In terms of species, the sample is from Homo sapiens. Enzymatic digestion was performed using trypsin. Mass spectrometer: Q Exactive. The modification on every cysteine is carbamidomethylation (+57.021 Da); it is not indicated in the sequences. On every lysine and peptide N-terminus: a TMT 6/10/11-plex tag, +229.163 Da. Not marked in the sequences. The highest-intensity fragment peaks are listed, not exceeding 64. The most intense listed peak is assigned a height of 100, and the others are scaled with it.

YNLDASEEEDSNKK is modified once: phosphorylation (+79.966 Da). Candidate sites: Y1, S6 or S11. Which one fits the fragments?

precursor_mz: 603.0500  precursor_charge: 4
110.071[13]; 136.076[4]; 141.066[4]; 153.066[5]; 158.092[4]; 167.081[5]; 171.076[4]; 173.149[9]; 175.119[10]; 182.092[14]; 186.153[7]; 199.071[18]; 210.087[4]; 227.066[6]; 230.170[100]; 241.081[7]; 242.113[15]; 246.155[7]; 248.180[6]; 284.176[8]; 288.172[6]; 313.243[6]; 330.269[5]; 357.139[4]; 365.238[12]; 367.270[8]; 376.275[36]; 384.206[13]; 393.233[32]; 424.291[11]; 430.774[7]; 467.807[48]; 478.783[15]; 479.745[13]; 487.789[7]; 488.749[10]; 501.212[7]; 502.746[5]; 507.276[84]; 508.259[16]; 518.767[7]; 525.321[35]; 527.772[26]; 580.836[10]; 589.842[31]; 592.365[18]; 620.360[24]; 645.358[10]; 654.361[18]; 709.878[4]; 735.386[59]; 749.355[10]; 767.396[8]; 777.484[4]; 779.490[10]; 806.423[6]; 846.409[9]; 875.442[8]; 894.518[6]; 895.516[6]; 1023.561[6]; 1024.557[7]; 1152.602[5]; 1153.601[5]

It sits on S6: YNLDAS[Phospho]EEEDSNKK. Ion(s) b1 at 393.233, b2 at 507.276 and b4 at 735.386: match for S6, no match for Y1. With the modification on S6 there is a fit to y4(2+) at 467.807, y5(2+) at 525.321 and y6(2+) at 589.842; with it on S11 there is not.

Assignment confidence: very high, 99%
Peak labels: 376.275: y1 | 367.270: y2(2+) | 424.291: y3(2+) | 467.807: y4(2+) | 525.321: y5(2+) | 589.842: y6(2+) | 654.361: y7(2+) | 393.233: b1 | 507.276: b2 | 620.360: b3 | 735.386: b4 | 806.423: b5 | 580.836: y6-H2O(2+) | 645.358: y7-H2O(2+) | 709.878: y8-H2O(2+) | 875.442: b6-H3PO4 | 365.238: a1 | 592.365: a3 | 136.076: immonium Y | 230.170: tag ion